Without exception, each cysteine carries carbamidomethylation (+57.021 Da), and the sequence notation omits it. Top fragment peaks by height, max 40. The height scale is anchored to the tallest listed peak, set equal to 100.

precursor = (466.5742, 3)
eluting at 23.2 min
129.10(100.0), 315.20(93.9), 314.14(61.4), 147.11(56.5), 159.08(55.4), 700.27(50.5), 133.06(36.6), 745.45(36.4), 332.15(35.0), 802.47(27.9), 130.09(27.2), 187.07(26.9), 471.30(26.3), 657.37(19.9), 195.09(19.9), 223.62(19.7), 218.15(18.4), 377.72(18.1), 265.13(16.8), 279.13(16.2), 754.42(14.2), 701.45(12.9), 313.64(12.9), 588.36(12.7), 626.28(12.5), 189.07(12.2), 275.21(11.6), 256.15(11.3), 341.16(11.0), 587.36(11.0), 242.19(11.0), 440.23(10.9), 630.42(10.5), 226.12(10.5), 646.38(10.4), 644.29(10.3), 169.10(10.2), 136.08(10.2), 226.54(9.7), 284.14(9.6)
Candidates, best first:
1. GHHPQSPWGVPAK: 99%
Modified residues: none
Precursor error: +0.5 ppm
Intensity explained: 61%
Cleavages seen: 9 of 12
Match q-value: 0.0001
Protein match: Large ribosomal subunit protein uL2 (rplB, H9UD94)
Residues: 242-254
Taxon: Fervidobacterium pennivorans
Neutral mass: 1396.701 Da
Residues whose order the peaks leave open: G1-H2, P4-Q5, G9-V10
Explained peaks: 129.10 -> y1-18; 315.20 -> y3; 314.14 -> b3-18; 147.11 -> y1; 332.15 -> b3; 130.09 -> y1-17; 471.30 -> y5; 657.37 -> y6; 195.09 -> b2; 218.15 -> y2; 377.72 -> y7(2+); 279.13 -> b5(2+); 754.42 -> y7; 313.64 -> b6-18(2+); 626.28 -> b6-18; 256.15 -> int PW-28; 341.16 -> int PWG; 440.23 -> int PWGV; 226.12 -> int PQ; 644.29 -> b6; 169.10 -> int PA; 284.14 -> int PW

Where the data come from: The sample is from Fervidobacterium pennivorans DSM 9078. Recorded for this sample: strain: DSM 9078; genome: CP003260. Proteolytic enzyme: trypsin. Acquisition instrument: Orbitrap Exploris 480.